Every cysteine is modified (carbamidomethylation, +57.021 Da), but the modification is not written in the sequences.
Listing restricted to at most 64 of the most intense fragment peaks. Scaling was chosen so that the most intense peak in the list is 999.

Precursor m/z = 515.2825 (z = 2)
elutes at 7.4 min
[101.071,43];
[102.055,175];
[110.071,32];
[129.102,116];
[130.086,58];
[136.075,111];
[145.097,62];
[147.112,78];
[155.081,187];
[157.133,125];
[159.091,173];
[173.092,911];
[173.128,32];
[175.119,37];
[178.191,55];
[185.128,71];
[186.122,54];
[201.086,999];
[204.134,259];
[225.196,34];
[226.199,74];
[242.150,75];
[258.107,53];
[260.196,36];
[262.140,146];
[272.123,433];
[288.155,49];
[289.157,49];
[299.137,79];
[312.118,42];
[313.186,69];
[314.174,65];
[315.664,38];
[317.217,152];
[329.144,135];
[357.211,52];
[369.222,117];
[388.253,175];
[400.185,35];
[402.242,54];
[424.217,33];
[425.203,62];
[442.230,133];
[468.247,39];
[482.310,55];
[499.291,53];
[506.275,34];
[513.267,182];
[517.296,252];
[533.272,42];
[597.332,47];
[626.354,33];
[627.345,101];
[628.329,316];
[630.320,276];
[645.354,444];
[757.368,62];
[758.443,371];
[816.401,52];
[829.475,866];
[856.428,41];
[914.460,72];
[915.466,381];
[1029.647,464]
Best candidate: AEALQEALGK
Confidence: 99%
PTMs: none
Formula: C44H76N12O16
Calculated monoisotopic mass: 1028.5502 Da
Share of listed intensity explained: 68%
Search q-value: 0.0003
Observed mass: 1028.550 Da
Residues the ladder does not order: A1-E2
Fragment ions:
201.09: b2
173.09: a2
829.48: y8
645.35: y6
272.12: b3
758.44: y7
628.33: y6-NH3
204.13: y2
517.30: y5
513.27: b5
102.06: immonium E
388.25: y4
317.22: y3
329.14: int. QEA
442.23: int. EALQ
157.13: int. AL-CO
129.10: y1-H2O
627.35: y6-H2O
147.11: y1
242.15: int. LQ
185.13: int. AL
313.19: int. ALQ
314.17: y6-H2O 2+
130.09: y1-NH3
186.12: y2-H2O
258.11: int. QE
101.07: immonium Q
506.28: p-H2O 2+

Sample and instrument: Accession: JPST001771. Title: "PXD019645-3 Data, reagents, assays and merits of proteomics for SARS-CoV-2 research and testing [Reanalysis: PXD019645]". Conditions of this sample: material: cells. The enzyme used for digestion was trypsin. The mass spectrometer used for acquisition was Orbitrap Fusion Lumos.